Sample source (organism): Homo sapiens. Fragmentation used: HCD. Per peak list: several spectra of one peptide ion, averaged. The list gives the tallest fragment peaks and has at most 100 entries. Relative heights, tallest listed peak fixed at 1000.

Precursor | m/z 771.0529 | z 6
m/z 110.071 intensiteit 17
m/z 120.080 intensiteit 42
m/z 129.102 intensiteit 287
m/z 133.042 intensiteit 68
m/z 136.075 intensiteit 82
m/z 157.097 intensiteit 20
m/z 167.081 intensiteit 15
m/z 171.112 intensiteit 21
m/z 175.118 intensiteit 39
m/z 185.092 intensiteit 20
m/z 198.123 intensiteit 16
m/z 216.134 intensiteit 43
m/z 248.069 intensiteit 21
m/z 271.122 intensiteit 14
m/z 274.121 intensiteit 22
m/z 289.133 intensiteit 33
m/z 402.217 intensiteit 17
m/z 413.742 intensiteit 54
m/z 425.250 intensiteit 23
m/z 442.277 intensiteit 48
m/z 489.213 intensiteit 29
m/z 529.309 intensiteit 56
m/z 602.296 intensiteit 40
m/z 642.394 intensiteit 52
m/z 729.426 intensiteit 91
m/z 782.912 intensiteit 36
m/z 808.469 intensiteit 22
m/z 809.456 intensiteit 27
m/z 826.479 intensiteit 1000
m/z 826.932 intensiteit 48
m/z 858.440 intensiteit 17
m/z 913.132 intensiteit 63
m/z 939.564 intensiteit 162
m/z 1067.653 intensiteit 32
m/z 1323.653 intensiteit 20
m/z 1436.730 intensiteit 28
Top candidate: (ac)-ASKC(cam)LKAGFSSGSLKSPGGASGGSTRVSAM(ox)YSSSSC(cam)KLPSLSPVAR
Confidence: 0.90
PTMs: acetylation on the N-terminus, carbamidomethylation on C4, oxidation on M30 and carbamidomethylation on C36; Formula: C193H322N58O67S3; Calculated monoisotopic mass: 4620.2734 Da; Protein's organism: Homo sapiens; Order not fixed by the main ion series: A1-C4, K6-L14, S16-C36, P43-A45
Matched peaks:
- 826.479: y8
- 939.564: y9
- 729.426: y7
- 136.075: Y immonium
- 133.042: C(cam) immonium
- 529.309: y5
- 413.742: y8^2
- 642.394: y6
- 442.277: y4
- 216.134: internal-SK
- 120.080: F immonium
- 602.296: b5
- 175.118: y1
- 782.912: b15^2
- 289.133: internal-KC(cam)
- 1067.653: y10
- 489.213: b4
- 1436.730: b14
- 809.456: y8-NH3
- 425.250: y4-NH3
- 808.469: y8-H2O
- 274.121: internal-C(cam)L
- 171.112: internal-VA
- 248.069: internal-SC(cam)
- 157.097: internal-SP-CO
- 185.092: internal-SP
- 402.217: internal-KC(cam)L
- 198.123: internal-SK-H2O
- 167.081: internal-SP-H2O